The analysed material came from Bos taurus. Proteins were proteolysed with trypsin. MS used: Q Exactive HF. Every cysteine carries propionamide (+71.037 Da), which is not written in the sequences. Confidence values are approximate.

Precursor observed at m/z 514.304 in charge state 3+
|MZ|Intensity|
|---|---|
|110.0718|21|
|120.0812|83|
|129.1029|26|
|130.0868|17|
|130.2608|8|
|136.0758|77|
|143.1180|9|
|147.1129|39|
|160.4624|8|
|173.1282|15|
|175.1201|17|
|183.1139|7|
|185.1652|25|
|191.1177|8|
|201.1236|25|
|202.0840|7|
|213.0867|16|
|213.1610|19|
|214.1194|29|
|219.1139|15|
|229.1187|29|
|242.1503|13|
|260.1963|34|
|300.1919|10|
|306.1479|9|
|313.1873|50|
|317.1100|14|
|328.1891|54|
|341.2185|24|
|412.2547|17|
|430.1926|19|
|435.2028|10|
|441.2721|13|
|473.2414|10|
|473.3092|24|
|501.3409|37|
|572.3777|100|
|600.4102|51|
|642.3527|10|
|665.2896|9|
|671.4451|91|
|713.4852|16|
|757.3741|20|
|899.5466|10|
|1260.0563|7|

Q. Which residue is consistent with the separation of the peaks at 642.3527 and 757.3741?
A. A gap of 115.0214 fits aspartate (D), residue mass 115.0269.

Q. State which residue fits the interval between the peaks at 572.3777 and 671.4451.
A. Here the gap is 99.0674, a match for valine (V) with its residue mass of 99.0684.

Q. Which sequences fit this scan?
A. LDVLSNDLVVNVLK (almost certain, 99%)

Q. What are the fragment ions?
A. 147.1129: y1 | 260.1963: y2 | 473.3092: y4 | 572.3777: y5 | 671.4451: y6 | 229.1187: b2 | 328.1891: b3 | 441.2721: b4 | 642.3527: b6 | 757.3741: b7 | 129.1029: y1-H2O | 130.0868: y1-NH3 | 201.1236: a2 | 300.1919: a3 | 185.1652: int. VL-CO | 202.0840: int. SN | 213.1610: int. VL | 214.1194: int. VN | 313.1873: int. VVN | 317.1100: int. SND | 412.2547: int. VVNV | 430.1926: int. LSND

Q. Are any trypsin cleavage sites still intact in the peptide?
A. Zero missed sites.

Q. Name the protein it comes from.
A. Fructose-1,6-bisphosphatase 1 (FBP1, Q3SZB7), residues 74 to 87; the same sequence is also encoded elsewhere (other genes: 1).

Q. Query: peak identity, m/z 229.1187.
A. mz=229.1187; ion=b2; description=the first 2 residues (LD), charge 1+